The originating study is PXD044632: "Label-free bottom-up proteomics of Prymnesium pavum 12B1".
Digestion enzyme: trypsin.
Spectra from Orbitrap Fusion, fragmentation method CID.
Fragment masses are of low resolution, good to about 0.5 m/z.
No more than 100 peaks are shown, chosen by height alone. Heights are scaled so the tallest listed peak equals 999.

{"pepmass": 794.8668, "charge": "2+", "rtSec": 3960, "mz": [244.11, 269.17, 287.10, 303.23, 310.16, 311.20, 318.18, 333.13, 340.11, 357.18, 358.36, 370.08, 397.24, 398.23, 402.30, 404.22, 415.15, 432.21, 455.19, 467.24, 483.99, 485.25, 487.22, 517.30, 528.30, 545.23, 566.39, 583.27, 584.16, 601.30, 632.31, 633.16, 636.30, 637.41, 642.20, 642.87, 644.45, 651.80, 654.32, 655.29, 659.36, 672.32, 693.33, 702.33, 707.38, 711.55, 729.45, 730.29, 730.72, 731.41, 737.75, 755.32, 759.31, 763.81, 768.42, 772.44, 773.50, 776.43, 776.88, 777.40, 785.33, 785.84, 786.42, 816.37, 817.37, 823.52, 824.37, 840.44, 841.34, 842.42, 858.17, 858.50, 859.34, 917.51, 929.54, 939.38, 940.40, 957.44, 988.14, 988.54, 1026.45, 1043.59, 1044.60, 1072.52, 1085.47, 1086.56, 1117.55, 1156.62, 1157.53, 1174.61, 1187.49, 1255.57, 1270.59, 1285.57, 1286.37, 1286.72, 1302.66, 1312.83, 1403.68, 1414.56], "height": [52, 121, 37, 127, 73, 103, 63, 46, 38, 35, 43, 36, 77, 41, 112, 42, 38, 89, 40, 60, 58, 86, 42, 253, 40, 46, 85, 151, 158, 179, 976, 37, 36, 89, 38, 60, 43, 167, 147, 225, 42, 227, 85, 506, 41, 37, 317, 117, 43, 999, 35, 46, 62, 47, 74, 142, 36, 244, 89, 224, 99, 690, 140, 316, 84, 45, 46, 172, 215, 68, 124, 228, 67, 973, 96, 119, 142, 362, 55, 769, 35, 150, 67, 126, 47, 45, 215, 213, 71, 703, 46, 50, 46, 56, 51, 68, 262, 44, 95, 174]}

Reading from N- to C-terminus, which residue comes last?
The residue is arginine (R).

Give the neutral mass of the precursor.
Neutral mass = 2 × (m/z − 1.00728) = 1587.719 Da.

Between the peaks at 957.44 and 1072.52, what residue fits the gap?
Here the gap is 115.08, a match for aspartate (D) with its residue mass of 115.03.

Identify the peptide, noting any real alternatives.
NATQGEAWVDDVQR
Confidence: 99%

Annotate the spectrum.
303.23 = y2 | 402.30 = y3 | 517.30 = y4 | 632.31 = y5 | 731.41 = y6 | 917.51 = y7 | 988.54 = y8 | 1117.55 = y9 | 1174.61 = y10 | 1302.66 = y11 | 651.80 = y11²⁺ | 1403.68 = y12 | 702.33 = y12²⁺ | 287.10 = b3 | 415.15 = b4 | 601.30 = b6 | 672.32 = b7 | 858.50 = b8 | 957.44 = b9 | 1072.52 = b10 | 1187.49 = b11 | 1286.72 = b12 | 1414.56 = b13 | 1156.62 = y10-H2O | 1285.57 = y11-NH3 | 269.17 = b3-H2O | 397.24 = b4-H2O | 455.19 = b5-NH3 | 583.27 = b6-H2O | 584.16 = b6-NH3 | 654.32 = b7-H2O | 655.29 = b7-NH3 | 840.44 = b8-H2O | 841.34 = b8-NH3 | 939.38 = b9-H2O | 940.40 = b9-NH3 | 929.54 = a9 | 785.84 = prec-H2O²⁺ | 633.16 = y5 M+1 | 842.42 = b8-NH3 M+1 | 859.34 = b8 M+1 | 1286.37 = y11-NH3 M+1